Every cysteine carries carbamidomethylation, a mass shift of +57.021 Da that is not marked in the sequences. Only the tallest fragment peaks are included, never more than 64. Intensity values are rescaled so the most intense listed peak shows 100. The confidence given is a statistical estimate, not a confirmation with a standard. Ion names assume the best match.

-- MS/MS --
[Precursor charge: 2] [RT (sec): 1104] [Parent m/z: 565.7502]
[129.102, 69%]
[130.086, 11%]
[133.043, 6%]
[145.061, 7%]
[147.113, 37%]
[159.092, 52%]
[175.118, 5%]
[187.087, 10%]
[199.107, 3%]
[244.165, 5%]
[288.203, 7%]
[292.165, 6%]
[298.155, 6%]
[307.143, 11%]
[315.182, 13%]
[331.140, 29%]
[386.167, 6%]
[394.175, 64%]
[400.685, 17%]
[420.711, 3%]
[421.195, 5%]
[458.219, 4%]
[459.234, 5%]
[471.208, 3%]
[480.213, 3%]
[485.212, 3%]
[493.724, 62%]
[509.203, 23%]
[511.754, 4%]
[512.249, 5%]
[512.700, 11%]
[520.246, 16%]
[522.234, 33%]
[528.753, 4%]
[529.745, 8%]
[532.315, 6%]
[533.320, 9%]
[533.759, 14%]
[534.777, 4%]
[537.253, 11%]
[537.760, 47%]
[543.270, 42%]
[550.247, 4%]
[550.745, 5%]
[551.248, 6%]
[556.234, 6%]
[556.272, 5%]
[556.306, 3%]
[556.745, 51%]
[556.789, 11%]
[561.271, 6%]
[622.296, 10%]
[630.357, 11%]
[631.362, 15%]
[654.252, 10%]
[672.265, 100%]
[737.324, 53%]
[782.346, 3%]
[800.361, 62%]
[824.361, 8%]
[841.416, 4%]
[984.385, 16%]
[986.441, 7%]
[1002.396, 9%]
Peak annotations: {"y1": 147.113, "y2": 307.143, "y3": 394.175, "y4": 509.203, "y5": 672.265, "y6": 800.361, "y6(2+)": 400.685, "y7": 986.441, "y7(2+)": 493.724, "y8(2+)": 522.234, "b2": 145.061, "b3": 331.140, "b4": 459.234, "b5": 622.296, "b6": 737.324, "b7": 824.361, "b8": 984.385, "y1-H2O": 129.102, "y1-NH3": 130.086, "y5-H2O": 654.252, "y6-H2O": 782.346, "y7-NH3(2+)": 485.212, "precursor-H2O(2+)": 556.745, "KY internal": 292.165, "WK internal": 315.182, "imm. C(cam)": 133.043, "imm. W": 159.092}
Putative peptide: SGWKYDSCK
Match confidence: 99%
Explained intensity: 70% | Cleavages seen: 8 of 8 | Order not shown by the fragments: none

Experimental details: The sample: run type: standard. The data were collected using HCD fragmentation. Material: synthetic peptides.